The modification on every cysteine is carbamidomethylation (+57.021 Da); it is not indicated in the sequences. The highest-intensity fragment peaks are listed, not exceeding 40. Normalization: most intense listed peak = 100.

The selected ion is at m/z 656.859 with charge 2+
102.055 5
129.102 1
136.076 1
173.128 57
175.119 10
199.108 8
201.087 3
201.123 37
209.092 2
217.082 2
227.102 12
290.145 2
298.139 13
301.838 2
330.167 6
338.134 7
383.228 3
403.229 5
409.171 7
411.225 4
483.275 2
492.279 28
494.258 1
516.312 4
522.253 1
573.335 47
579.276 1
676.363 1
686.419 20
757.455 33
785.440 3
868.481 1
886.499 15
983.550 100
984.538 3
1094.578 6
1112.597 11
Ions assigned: 983.550 is y9+, 173.128 is a2+, 573.335 is y5+, 201.123 is b2+, 757.455 is y7+, 492.279 is y9++, 686.419 is y6+, 886.499 is y8+, 298.139 is PEA internal, 227.102 is EP internal, 1112.597 is y10+, 175.119 is y1+, 199.108 is EP-CO internal, 1094.578 is y10-H2O+, 330.167 is b3+, 403.229 is y3+, 102.055 is imm. E, 411.225 is PEAI internal, 516.312 is y4+, 201.087 is EA internal, 209.092 is EP-H2O internal, 290.145 is y2+, 483.275 is y9-H2O++, 868.481 is y8-H2O+
Top candidate: SLEPEAIGLLDR
Confidence in the match: 0.99
Could also be: n/a
Elemental formula: C57H97N15O20; Intensity explained: 93%; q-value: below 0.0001; From protein: Symplekin/Pta1 N-terminal domain-containing protein (SMACR_04624, A0A8S8ZZ07); Protein positions: 195-206; Protein's organism: Sordaria macrospora; Measured neutral mass: 1311.703 Da

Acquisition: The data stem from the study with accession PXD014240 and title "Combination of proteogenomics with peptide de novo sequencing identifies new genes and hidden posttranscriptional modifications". The analysed material came from Sordaria macrospora. Sample conditions: strain: R19027 (wild type); genotype: wild type; genome: PRJNA391581; material: mycelium; time: 7 days; medium: BMM liquid medium; method: trypsin digestion, pH 8. Digestion of the proteins employed trypsin.